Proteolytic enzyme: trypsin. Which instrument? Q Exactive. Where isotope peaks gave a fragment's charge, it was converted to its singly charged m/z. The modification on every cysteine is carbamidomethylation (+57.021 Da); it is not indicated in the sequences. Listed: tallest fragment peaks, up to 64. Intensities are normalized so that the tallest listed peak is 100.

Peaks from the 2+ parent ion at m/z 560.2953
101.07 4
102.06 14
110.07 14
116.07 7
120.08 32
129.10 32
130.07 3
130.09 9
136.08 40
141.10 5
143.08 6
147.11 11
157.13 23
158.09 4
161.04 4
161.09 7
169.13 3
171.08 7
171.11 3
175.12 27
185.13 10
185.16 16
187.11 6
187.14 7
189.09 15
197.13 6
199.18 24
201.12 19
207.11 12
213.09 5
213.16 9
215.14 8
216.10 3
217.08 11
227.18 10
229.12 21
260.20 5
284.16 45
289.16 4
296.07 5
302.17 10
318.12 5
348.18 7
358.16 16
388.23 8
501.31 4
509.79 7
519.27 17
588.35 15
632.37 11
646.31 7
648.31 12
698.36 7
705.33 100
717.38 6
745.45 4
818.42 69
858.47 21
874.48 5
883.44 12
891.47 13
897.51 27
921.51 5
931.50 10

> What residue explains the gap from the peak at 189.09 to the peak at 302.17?
A residue mass of 113.08, that of leucine or isoleucine (L/I), matches the observed gap of 113.08.

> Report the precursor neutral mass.
Take the m/z, subtract 1.00728, multiply what remains by 2, and you get 1118.576 Da.

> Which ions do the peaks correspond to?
{"175.12": "y1", "519.27": "y4", "648.31": "y5", "705.33": "y6", "818.42": "y7", "931.50": "y8", "189.09": "b2", "302.17": "b3", "158.09": "y1-NH3", "318.12": "y2-NH3", "171.08": "b2-H2O", "284.16": "b3-H2O", "161.09": "a2", "102.06": "imm. E"}

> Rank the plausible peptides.
STIIGEAICR
Probability: 0.99
Also possible: n/a

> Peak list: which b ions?
b2 and b3.

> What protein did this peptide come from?
arginine--tRNA ligase (Tb11.46.0008, Q386W0), residues 146 to 155.

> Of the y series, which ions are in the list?
y1, y4, y5, y6, y7 and y8.